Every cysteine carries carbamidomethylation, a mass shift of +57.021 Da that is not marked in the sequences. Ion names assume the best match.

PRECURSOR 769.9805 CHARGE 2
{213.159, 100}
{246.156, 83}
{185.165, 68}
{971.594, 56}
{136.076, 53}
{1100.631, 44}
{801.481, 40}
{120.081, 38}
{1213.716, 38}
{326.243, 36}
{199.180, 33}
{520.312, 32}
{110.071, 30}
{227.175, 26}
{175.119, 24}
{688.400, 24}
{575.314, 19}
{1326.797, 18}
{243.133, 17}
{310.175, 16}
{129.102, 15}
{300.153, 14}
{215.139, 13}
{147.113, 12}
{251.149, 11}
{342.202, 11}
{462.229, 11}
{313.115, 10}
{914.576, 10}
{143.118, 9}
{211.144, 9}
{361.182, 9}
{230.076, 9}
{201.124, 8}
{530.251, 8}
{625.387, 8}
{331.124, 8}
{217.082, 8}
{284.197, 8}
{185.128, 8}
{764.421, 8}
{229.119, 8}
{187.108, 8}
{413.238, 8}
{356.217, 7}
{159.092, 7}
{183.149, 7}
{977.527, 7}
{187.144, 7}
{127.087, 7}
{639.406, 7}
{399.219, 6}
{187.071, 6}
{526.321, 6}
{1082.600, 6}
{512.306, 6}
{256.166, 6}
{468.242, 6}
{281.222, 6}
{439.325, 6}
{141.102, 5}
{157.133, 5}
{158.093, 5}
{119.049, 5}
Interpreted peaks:
- 158.093: y1-NH3
- 175.119: y1
- 185.165: a2
- 187.071: int EG
- 187.144: int LT-CO
- 199.180: int II-CO
- 213.159: b2
- 215.139: int LT
- 217.082: int TD
- 227.175: int II
- 243.133: int LE
- 246.156: y2
- 284.197: int GIL
- 300.153: int LEG
- 326.243: b3
- 356.217: int ILE
- 361.182: y3
- 413.238: int ILEG
- 439.325: b4
- 462.229: y4
- 575.314: y5
- 625.387: b6
- 688.400: y6
- 801.481: y7
- 914.576: y8
- 971.594: y9
- 1100.631: y10
- 1213.716: y11
- 1326.797: y12
Candidate: VIILEGILLLTDAR
P(correct): 99%
Formula: C71H127N17O20
Calculated mass: 1537.9443 Da
Mass error: +1.4 ppm
Explained intensity: 65%
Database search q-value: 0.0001
Neutral mass: 1537.946 Da
Residues the ladder does not order: V1-I2

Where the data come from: The biological material was derived from Escherichia coli. For digestion, trypsin was used. Precursors were fragmented using HCD; instrument: Q Exactive.